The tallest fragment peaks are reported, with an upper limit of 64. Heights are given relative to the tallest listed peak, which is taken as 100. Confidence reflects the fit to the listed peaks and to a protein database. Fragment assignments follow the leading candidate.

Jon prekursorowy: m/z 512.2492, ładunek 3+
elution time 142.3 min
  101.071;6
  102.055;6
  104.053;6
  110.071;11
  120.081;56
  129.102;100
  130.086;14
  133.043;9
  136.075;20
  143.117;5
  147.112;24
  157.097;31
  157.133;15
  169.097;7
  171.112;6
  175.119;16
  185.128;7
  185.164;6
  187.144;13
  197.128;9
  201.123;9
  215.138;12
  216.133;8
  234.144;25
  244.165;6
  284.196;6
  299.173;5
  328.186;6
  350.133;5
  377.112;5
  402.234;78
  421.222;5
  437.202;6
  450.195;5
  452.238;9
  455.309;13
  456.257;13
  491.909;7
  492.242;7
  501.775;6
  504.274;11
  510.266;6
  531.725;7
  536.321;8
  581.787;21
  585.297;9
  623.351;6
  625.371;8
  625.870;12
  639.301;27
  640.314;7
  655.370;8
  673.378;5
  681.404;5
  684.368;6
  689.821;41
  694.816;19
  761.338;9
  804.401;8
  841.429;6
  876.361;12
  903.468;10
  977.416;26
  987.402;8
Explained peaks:
mz,ion
147.112,y1
234.144,y2
402.234,y4
804.401,y7
903.468,y8
452.238,y8 2+
501.775,y9 2+
581.787,y10 2+
639.301,y11 2+
689.821,y12 2+
157.097,b1
694.816,b12 2+
130.086,y1-NH3
216.133,y2-H2O
129.102,a1
169.097,internal-PA
377.112,internal-TDC(+57.02)
104.053,imm(M)
133.043,imm(C(cam))
Possible identities:
  (+43.01)-LTDC(+57.02)VVMRDPASK [near certain, 99%]
Chemical formula: C62H107N19O22S2
Intensity explained: 50%
Cleavages seen: 9 of 12
Neutral mass: 1533.726 Da

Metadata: The sample comes from Homo sapiens. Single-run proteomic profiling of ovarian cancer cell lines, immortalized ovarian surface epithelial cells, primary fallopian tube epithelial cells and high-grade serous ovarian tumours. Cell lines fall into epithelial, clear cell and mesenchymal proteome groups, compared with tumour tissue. The peptides come from proteins digested with trypsin. Method used for fragmentation: HCD.